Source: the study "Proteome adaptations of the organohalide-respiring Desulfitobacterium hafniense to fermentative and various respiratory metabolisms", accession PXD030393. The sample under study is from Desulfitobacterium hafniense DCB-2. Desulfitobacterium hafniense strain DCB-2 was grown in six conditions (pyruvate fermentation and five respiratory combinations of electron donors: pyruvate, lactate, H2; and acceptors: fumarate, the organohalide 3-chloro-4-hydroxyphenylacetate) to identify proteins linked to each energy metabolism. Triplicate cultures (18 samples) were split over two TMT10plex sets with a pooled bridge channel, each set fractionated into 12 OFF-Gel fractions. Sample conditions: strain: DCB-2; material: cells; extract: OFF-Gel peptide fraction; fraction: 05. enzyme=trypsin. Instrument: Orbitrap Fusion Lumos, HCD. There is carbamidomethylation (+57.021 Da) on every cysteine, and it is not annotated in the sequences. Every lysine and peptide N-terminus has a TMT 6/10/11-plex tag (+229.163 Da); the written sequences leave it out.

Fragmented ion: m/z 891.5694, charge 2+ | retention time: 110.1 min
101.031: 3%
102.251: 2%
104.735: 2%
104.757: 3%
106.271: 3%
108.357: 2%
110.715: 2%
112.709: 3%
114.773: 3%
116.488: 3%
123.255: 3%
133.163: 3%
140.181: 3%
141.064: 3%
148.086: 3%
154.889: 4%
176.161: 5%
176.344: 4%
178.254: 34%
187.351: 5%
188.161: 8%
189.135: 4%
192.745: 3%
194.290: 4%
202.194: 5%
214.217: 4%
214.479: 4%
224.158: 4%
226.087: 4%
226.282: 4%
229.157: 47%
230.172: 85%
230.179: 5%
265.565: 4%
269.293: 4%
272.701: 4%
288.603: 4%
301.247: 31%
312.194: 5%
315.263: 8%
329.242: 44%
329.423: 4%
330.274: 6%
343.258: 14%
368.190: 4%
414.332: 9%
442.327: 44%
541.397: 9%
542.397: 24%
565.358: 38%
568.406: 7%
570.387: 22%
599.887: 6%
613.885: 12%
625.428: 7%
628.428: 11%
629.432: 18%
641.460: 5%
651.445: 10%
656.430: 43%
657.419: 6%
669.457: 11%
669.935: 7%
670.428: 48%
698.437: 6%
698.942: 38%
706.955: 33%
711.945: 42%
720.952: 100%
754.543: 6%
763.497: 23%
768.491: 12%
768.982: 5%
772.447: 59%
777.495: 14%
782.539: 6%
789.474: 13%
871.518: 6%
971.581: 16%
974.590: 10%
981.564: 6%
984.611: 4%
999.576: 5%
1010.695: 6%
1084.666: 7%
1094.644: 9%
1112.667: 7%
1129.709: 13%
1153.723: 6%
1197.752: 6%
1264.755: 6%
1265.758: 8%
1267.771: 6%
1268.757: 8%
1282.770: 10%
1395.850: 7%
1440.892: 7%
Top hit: VLQSDKPLTIPL
Match confidence: near certain
Mods: only the fixed ones; Calculated monoisotopic mass: 1781.1068 Da; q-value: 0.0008
What each peak is:
720.95 b9^2
230.17 cleaved tag
772.45 b5
670.43 b8^2
229.16 y2
329.24 b1
442.33 b2
711.95 b9-H2O^2
565.36 b6^2
301.25 a1
570.39 b3
777.50 b10^2
1129.71 b6
768.49 b10-H2O^2
613.89 b7^2
669.46 internal KPLT
414.33 a2
568.41 internal KPL
1440.89 b9
657.42 b4
1010.70 y7
768.98 b10-NH3^2
312.19 internal PLT